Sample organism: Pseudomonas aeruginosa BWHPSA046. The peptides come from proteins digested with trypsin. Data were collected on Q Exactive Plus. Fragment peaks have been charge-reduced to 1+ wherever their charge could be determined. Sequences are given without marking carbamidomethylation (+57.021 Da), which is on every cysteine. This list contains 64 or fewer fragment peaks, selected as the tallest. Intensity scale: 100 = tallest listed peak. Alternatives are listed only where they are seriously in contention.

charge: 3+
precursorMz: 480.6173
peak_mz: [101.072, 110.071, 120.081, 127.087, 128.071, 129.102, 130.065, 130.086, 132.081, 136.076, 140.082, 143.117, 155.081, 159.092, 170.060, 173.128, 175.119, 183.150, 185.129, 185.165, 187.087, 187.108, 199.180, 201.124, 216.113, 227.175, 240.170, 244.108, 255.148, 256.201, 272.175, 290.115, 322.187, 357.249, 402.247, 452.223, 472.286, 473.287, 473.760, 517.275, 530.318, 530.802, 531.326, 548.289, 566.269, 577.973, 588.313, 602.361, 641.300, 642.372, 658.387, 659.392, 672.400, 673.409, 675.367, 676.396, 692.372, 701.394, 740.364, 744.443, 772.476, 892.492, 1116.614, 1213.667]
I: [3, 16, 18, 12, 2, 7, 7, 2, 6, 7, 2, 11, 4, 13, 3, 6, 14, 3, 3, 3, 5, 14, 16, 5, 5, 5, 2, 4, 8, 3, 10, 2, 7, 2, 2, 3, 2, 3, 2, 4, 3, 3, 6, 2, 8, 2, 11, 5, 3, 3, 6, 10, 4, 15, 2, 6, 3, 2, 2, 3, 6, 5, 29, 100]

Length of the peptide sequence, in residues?
Residue count: 12.

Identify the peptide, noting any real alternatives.
LLPGLLERPEFR, probability 0.99

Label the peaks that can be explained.
immonium F = 120.08 | y1+ = 175.12 | a2+ = 199.18 | b2+ = 227.18 | y2+ = 322.19 | y7++ = 473.76 | y9+ = 1116.61 | y10+ = 1213.67